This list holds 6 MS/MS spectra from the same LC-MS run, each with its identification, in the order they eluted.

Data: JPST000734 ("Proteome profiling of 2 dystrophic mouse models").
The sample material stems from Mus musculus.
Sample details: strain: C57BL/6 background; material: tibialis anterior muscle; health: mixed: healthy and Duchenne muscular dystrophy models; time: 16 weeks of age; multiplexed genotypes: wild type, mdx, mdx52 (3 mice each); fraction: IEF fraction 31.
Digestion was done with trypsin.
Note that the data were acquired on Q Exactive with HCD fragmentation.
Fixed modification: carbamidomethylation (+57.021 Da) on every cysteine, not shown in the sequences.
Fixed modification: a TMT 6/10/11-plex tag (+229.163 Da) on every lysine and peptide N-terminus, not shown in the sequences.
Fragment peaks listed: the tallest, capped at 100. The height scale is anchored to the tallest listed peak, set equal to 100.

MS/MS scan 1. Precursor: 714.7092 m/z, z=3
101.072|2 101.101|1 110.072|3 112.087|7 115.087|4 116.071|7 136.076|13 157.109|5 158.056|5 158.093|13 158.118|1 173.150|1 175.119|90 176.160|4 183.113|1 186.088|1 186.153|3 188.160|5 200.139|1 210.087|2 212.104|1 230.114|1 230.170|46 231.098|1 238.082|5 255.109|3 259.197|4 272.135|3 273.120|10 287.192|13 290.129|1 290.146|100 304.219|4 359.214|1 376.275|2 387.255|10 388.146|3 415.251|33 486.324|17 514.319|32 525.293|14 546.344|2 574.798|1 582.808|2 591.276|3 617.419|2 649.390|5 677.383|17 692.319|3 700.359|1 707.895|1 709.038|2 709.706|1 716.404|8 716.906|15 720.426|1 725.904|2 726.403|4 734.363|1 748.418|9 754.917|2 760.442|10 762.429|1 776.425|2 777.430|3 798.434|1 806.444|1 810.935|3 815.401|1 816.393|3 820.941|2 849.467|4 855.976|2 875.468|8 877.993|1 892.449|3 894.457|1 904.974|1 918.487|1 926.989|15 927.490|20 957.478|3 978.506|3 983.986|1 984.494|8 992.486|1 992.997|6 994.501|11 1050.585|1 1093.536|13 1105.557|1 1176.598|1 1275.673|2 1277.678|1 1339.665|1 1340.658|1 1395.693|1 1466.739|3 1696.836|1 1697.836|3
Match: GQVYATEDKTSVDDR
Certainty: 99%
Intensity explained: 75%
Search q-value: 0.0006
Order not fixed by the main ion series: S11-D13
Peaks accounted for: y1 +R = 175.119 | y2 +D = 290.146 | y5 +SVD = 591.276 | y6 +T = 692.319 | y7²⁺ +K = 525.293 | y8²⁺ +D = 582.808 | b1 +G = 287.192 | b2 +Q = 415.251 | b3 +V = 514.319 | b4 +Y = 677.383 | b5 +A = 748.418 | b6 +T = 849.467 | b7 +E = 978.506 | b8 +D = 1093.536 | b9²⁺ +K = 725.904 | b10²⁺ +T = 776.425 | b13²⁺ +SVD = 926.989 | b14²⁺ +D = 984.494 | y1-H2O = 157.109 | y1-NH3 = 158.093 | y2-H2O = 272.135 | y2-NH3 = 273.120 | y3-NH3 = 388.146 | b11-H2O²⁺ = 810.935 | a1 = 259.197 | a2 = 387.255 | a3 = 486.324 | a4 = 649.390 | a5 = 720.426 | prec-NH3³⁺ = 709.038 | internal TE = 231.098 | internal KTS = 546.344 | Q immonium = 101.072 | R-NH3 immonium = 112.087 | Y immonium = 136.076 | intact tag = 230.170 | b13²⁺ iso1 = 927.490

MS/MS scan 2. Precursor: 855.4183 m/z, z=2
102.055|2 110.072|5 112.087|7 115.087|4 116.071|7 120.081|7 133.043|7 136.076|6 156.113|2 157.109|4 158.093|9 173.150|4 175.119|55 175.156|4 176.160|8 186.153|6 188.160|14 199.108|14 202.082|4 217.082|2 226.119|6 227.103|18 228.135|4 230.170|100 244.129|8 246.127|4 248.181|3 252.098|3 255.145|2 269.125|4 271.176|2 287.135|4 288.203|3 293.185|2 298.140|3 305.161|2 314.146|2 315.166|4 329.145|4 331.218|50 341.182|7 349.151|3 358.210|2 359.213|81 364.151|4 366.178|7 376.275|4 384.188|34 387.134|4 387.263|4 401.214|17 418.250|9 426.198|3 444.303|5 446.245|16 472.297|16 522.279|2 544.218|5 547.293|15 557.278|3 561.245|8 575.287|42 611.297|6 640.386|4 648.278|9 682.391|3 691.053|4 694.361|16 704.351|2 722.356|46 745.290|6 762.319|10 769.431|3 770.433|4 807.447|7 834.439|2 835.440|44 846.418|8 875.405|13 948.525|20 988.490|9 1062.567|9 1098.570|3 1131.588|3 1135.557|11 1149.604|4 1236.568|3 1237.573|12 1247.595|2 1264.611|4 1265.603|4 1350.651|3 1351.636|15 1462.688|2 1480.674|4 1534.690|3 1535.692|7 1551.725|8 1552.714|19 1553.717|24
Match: ESEFLLNSCPER
Certainty: 90%
Intensity explained: 73%
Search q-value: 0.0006
Order not fixed by the main ion series: P10-E11
Peaks accounted for: y1 +R = 175.119 | y3 +PE = 401.214 | y4 +C = 561.245 | y5 +S = 648.278 | y6 +N = 762.319 | y7 +L = 875.405 | y8 +L = 988.490 | y9 +F = 1135.557 | y10 +E = 1264.611 | y11 +S = 1351.636 | b1 +E = 359.213 | b2 +S = 446.245 | b3 +E = 575.287 | b4 +F = 722.356 | b5 +L = 835.440 | b6 +L = 948.525 | b7 +N = 1062.567 | b8 +S = 1149.604 | y1-H2O = 157.109 | y1-NH3 = 158.093 | y2-NH3 = 287.135 | y3-NH3 = 384.188 | y4-NH3 = 544.218 | y6-NH3 = 745.290 | b3-H2O = 557.278 | b4-H2O = 704.351 | b8-H2O = 1131.588 | a1 = 331.218 | a2 = 418.250 | a3 = 547.293 | a4 = 694.361 | a5 = 807.447 | prec-H2O²⁺ = 846.418 | internal PE-CO = 199.108 | internal NS = 202.082 | internal SE = 217.082 | internal PE = 227.103 | internal LN = 228.135 | internal LNS = 315.166 | internal SEF = 364.151 | internal CPE = 387.134 | E immonium = 102.055 | R-NH3 immonium = 112.087 | F immonium = 120.081 | C(cam) immonium = 133.043 | intact tag = 230.170 | y10 iso1 = 1265.603
Further peaks fit a co-eluting peptide: ELPAEQAEYCIR, charge 2, m/z 854.43; its peaks: y2 = 288.203 | b2 = 472.297 | y4 = 611.297 | b4 = 640.386 | b5 = 769.431 | y10 = 1236.568

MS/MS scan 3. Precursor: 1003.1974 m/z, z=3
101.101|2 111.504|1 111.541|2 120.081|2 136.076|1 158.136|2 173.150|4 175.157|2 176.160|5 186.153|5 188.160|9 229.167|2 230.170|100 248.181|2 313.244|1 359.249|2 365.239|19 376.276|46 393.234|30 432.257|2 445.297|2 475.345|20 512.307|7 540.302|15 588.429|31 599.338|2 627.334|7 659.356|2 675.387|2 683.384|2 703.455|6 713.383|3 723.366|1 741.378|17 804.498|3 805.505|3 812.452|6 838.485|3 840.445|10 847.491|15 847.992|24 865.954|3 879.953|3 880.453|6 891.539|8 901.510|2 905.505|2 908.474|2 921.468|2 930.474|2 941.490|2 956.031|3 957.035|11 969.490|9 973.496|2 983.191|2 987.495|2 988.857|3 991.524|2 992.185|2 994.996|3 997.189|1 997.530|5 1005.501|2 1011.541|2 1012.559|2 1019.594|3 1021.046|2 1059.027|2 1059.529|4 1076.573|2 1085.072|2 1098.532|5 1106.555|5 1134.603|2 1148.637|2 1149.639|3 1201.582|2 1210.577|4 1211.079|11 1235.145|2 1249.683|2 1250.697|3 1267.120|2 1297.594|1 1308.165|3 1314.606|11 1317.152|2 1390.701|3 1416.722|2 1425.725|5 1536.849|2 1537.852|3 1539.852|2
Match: YFSNVEETDSKTEQSTDIVK
Certainty: 99%
Intensity explained: 78%
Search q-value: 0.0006
Order not fixed by the main ion series: T8-D9, S10-K11
Peaks accounted for: y1 +K = 376.276 | y2 +V = 475.345 | y3 +I = 588.429 | y4 +D = 703.455 | y5 +T = 804.498 | y6 +S = 891.539 | y7 +Q = 1019.594 | y8 +E = 1148.637 | y9 +T = 1249.683 | y11²⁺ +SK = 847.491 | b1 +Y = 393.234 | b2 +F = 540.302 | b3 +S = 627.334 | b4 +N = 741.378 | b5 +V = 840.445 | b6 +E = 969.490 | b7 +E = 1098.532 | b9 +TD = 1314.606 | b11²⁺ +SK = 879.953 | b12²⁺ +T = 930.474 | b13²⁺ +E = 994.996 | b14²⁺ +Q = 1059.027 | b17²⁺ +STD = 1210.577 | b18²⁺ +I = 1267.120 | y1-NH3 = 359.249 | y11-H2O²⁺ = 838.485 | y14-NH3²⁺ = 1011.541 | b4-H2O = 723.366 | b12-H2O²⁺ = 921.468 | b17-H2O²⁺ = 1201.582 | a1 = 365.239 | a2 = 512.307 | a3 = 599.338 | a4 = 713.383 | a5 = 812.452 | a6 = 941.490 | prec-H2O³⁺ = 997.189 | internal SK = 445.297 | internal SKTE = 675.387 | F immonium = 120.081 | Y immonium = 136.076 | intact tag = 230.170 | y11²⁺ iso1 = 847.992 | b11²⁺ iso1 = 880.453 | b14²⁺ iso1 = 1059.529 | y8 iso1 = 1149.639 | b17²⁺ iso1 = 1211.079

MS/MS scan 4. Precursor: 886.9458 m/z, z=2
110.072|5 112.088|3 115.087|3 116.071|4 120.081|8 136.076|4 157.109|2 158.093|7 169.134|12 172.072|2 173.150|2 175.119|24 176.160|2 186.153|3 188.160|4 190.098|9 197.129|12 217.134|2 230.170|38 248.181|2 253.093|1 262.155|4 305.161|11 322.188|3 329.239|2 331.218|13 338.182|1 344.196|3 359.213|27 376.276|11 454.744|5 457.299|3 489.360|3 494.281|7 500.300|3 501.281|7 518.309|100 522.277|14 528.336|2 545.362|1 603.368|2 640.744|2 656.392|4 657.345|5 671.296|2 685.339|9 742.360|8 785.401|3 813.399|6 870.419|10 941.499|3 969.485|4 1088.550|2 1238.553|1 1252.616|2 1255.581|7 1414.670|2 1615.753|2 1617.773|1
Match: EYYGAGVNGDPVFR
Certainty: 99%
Intensity explained: 81%
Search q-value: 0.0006
Order not fixed by the main ion series: N8-D10, P11-V12
Peaks accounted for: y1 +R = 175.119 | y2 +F = 322.188 | y4 +PV = 518.309 | y11 = 1088.550 | y13 +YY = 1414.670 | b1 +E = 359.213 | b2 +Y = 522.277 | b3 +Y = 685.339 | b4 +G = 742.360 | b5 +A = 813.399 | b6 +G = 870.419 | b7 +V = 969.485 | b10 +NGD = 1255.581 | y1-H2O = 157.109 | y1-NH3 = 158.093 | y2-NH3 = 305.161 | y4-H2O = 500.300 | y4-NH3 = 501.281 | b10-NH3 = 1238.553 | a1 = 331.218 | a2 = 494.281 | a3 = 657.345 | a5 = 785.401 | a7 = 941.499 | internal PV-CO = 169.134 | internal NG = 172.072 | internal PV = 197.129 | internal PVF = 344.196 | R-NH3 immonium = 112.088 | F immonium = 120.081 | Y immonium = 136.076 | intact tag = 230.170

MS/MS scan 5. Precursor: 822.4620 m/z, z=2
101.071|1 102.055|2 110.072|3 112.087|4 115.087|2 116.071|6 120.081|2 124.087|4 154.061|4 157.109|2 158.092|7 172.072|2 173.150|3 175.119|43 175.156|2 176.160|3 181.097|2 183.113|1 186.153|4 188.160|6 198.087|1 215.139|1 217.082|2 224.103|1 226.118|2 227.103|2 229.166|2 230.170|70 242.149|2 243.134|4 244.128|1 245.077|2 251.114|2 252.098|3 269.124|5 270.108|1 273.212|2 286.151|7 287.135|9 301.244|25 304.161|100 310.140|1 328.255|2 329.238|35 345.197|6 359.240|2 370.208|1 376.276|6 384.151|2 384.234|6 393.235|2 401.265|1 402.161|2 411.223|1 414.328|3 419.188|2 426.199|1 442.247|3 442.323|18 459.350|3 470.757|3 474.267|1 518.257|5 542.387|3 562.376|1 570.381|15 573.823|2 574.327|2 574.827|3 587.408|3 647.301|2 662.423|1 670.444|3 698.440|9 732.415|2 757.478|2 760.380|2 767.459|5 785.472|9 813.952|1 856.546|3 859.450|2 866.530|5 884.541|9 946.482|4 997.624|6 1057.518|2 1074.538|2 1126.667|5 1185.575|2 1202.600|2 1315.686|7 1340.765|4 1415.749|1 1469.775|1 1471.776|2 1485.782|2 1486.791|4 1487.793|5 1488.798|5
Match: VLQQSVLEVDER
Certainty: 99%
Intensity explained: 76%
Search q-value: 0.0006
Order not fixed by the main ion series: none
Peaks accounted for: y1 +R = 175.119 | y2 +E = 304.161 | y3 +D = 419.188 | y4 +V = 518.257 | y5 +E = 647.301 | y6 +L = 760.380 | y7 +V = 859.450 | y8 +S = 946.482 | y9 +Q = 1074.538 | y10 +Q = 1202.600 | y11 +L = 1315.686 | b1 +V = 329.238 | b2 +L = 442.323 | b3 +Q = 570.381 | b4 +Q = 698.440 | b5 +S = 785.472 | b6 +V = 884.541 | b7 +L = 997.624 | b8 +E = 1126.667 | b10 +VD = 1340.765 | y1-H2O = 157.109 | y1-NH3 = 158.092 | y2-H2O = 286.151 | y2-NH3 = 287.135 | y3-NH3 = 402.161 | y9-NH3 = 1057.518 | y10-NH3 = 1185.575 | b5-H2O = 767.459 | b6-H2O = 866.530 | a1 = 301.244 | a2 = 414.328 | a3 = 542.387 | a4 = 670.444 | a5 = 757.478 | a6 = 856.546 | prec-NH3²⁺ = 813.952 | internal LE-CO = 215.139 | internal DE-CO = 217.082 | internal LQ = 242.149 | internal LE = 243.134 | internal DE = 245.077 | internal LQQ = 370.208 | Q immonium = 101.071 | E immonium = 102.055 | R-NH3 immonium = 112.087 | intact tag = 230.170

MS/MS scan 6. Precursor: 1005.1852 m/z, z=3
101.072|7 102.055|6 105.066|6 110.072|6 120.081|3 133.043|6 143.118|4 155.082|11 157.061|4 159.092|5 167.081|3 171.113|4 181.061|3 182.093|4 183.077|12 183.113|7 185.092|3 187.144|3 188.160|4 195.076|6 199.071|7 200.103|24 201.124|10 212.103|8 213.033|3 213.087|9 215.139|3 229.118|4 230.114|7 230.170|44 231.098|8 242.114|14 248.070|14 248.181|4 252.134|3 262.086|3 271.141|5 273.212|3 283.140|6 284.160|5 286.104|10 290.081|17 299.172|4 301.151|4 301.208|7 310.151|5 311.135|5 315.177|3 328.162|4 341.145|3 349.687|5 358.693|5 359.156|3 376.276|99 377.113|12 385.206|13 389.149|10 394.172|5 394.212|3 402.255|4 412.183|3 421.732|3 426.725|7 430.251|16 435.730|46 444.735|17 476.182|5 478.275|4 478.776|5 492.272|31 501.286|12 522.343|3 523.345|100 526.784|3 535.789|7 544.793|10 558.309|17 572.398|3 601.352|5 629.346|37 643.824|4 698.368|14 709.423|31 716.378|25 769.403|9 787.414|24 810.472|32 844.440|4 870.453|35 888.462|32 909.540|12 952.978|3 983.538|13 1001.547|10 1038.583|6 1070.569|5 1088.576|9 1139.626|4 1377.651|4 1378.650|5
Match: AEAGASATLSCEVAQAQTEVTWFK
Certainty: 99%
Intensity explained: 72%
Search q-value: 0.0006
Order not fixed by the main ion series: C11-E12, V13-Q17
Peaks accounted for: y1 +K = 376.276 | y2 +F = 523.345 | y3 +W = 709.423 | y4 +T = 810.472 | y5 +V = 909.540 | y6 +E = 1038.583 | y7 +T = 1139.626 | b1 +A = 301.208 | b2 +E = 430.251 | b3 +A = 501.286 | b4 +G = 558.309 | b5 +A = 629.346 | b6 +S = 716.378 | b7 +A = 787.414 | b8 +T = 888.462 | b9 +L = 1001.547 | b10 +S = 1088.576 | b12 +CE = 1377.651 | b6-H2O = 698.368 | b8-H2O = 870.453 | b9-H2O = 983.538 | b10-H2O = 1070.569 | a1 = 273.212 | a2 = 402.255 | a5 = 601.352 | internal VA-CO = 143.118 | internal VA = 171.113 | internal LS-H2O = 183.113 | internal TL-CO = 187.144 | internal AQ = 200.103 | internal LS = 201.124 | internal QT-H2O = 212.103 | internal TE-H2O = 213.087 | internal TL = 215.139 | internal EV = 229.118 | internal QT = 230.114 | internal TE = 231.098 | internal SC = 248.070 | internal CE-CO = 262.086 | internal AQA = 271.141 | internal AQT-H2O = 283.140 | internal CE = 290.081 | internal VAQ = 299.172 | internal AQT = 301.151 | internal QAQ = 328.162 | internal QTE-H2O = 341.145 | internal QTE = 359.156 | internal SCE = 377.113 | internal CEV = 389.149 | internal SCEV = 476.182 | Q immonium = 101.072 | E immonium = 102.055 | F immonium = 120.081 | C(cam) immonium = 133.043 | W immonium = 159.092 | intact tag = 230.170 | b12 iso1 = 1378.650